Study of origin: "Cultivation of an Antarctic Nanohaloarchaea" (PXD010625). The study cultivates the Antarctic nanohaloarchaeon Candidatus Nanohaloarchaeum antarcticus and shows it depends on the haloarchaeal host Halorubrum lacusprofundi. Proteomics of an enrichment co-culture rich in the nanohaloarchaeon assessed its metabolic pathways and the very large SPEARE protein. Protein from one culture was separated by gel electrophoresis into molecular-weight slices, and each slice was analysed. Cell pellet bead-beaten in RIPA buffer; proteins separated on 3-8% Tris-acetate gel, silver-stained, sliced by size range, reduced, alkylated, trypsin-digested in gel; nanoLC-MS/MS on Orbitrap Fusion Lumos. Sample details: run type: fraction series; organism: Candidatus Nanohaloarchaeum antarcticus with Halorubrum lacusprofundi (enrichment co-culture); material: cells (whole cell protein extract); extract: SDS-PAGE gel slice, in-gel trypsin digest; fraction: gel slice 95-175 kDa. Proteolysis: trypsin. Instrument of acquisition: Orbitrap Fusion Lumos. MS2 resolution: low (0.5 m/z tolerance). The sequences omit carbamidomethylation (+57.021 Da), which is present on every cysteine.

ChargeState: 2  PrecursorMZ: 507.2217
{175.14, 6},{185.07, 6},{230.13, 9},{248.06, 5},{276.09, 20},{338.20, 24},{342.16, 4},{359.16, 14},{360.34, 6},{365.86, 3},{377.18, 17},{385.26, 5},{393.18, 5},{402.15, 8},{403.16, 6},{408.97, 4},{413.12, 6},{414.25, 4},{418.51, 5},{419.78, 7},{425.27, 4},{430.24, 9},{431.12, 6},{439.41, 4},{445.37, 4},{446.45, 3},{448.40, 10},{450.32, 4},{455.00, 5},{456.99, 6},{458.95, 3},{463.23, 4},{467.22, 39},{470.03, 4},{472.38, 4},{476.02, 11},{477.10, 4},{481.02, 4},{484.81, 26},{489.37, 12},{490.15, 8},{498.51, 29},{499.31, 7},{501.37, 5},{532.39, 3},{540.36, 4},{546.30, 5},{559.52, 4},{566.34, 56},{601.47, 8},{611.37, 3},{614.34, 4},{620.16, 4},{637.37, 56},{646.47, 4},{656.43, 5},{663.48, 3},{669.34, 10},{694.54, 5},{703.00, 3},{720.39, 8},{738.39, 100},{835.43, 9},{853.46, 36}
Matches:
- CDTAVEYR - near certain, 99%
Calculated monoisotopic mass: 1012.4284 Da
Precursor mass error: +0.4 ppm
Bonds covered: 7 of 7
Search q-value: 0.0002
Measured neutral mass: 1012.429 Da
Residues whose order the peaks leave open: none
Matched peaks: {"175.14": "y1", "248.06": "a2", "276.09": "b2", "338.20": "y2", "359.16": "b3-H2O", "377.18": "b3", "430.24": "b4-H2O", "450.32": "y3-NH3", "467.22": "y3", "498.51": "prec-H2O^2", "566.34": "y4", "637.37": "y5", "720.39": "y6-H2O", "738.39": "y6", "835.43": "y7-H2O", "853.46": "y7"}